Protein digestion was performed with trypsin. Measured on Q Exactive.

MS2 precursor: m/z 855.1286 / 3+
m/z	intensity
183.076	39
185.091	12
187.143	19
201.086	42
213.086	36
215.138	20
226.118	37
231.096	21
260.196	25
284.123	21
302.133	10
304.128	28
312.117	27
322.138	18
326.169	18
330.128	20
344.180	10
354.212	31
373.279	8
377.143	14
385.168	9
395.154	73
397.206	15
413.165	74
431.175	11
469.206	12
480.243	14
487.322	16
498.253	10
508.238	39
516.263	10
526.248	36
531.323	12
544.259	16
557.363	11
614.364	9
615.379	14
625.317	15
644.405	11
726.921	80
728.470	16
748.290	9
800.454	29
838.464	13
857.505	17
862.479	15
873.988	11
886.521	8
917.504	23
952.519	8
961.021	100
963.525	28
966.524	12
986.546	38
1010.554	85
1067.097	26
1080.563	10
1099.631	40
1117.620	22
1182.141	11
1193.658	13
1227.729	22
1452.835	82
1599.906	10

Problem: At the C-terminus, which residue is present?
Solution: K = lysine.

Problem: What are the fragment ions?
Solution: y2 260.196, y3 373.279, y3^2+ 187.143, y4 487.322, y5 615.379, y6 728.470, y7 857.505, y8 986.546, y9 1099.631, y10 1227.729, y10^2+ 614.364, y12 1452.835, y12^2+ 726.921, y13 1599.906, y13^2+ 800.454, y14^2+ 873.988, y15^2+ 917.504, y16^2+ 961.021, y17^2+ 1010.554, y18^2+ 1067.097, y19^2+ 1117.620, y20^2+ 1182.141, b2 201.086, b3 330.128, b4 431.175, b5 544.259, b2-H2O 183.076, b3-H2O 312.117, b4-H2O 413.165, b5-H2O 526.248, b6-H2O 625.317, a3 302.133, a5 516.263, internal-ET-H2O 213.086, internal-TL 215.138, internal-PQ 226.118, internal-ET 231.096, internal-SSF-H2O 304.128, internal-SSF 322.138, internal-ETL-H2O 326.169, internal-ETL 344.180, internal-PQK 354.212, internal-SSFF 469.206

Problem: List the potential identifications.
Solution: EAETLVSSFFPQKIEELQNLLK - 99%